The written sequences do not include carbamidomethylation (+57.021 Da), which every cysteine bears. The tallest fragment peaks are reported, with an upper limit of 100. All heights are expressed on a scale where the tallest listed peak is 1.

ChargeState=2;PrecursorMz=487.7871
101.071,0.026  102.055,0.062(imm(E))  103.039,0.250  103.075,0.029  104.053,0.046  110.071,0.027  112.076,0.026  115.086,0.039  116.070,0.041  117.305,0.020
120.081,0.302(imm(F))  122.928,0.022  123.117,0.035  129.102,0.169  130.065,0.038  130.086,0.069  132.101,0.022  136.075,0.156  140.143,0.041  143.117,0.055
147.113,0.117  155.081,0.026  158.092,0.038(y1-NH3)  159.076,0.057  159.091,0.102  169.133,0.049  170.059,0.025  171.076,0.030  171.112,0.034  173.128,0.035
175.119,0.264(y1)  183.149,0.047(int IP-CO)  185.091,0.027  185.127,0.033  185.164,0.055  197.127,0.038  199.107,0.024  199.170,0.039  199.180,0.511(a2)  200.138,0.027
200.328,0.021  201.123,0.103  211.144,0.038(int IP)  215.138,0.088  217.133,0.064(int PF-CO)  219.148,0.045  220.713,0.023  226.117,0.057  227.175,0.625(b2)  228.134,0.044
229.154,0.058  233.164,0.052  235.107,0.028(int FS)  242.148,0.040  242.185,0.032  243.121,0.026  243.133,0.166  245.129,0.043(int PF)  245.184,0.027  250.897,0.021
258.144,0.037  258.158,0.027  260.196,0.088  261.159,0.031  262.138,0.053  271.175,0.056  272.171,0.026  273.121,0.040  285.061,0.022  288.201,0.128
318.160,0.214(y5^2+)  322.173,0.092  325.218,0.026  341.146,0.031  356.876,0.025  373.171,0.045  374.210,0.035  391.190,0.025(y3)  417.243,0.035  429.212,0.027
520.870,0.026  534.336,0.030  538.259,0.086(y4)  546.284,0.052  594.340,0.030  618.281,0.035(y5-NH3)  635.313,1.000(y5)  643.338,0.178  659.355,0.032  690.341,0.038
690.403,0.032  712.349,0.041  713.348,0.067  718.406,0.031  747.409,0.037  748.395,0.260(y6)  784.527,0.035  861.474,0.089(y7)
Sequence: ILIPFSER
Posterior probability: 0.98
Molecular formula: C46H75N11O12
Calculated monoisotopic mass: 973.5597 Da
Error: -0.0 ppm
Explained intensity: 48%
Bonds covered: 6 of 7
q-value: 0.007
Source protein: PH and SEC7 domain-containing protein 1-like isoform X1 (LOC116302920, A0A6P8IMZ7)
Protein positions: 440-447

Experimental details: The sample originates from Actinia fragacea. The proteins had been digested by trypsin. Acquired on Q Exactive HF.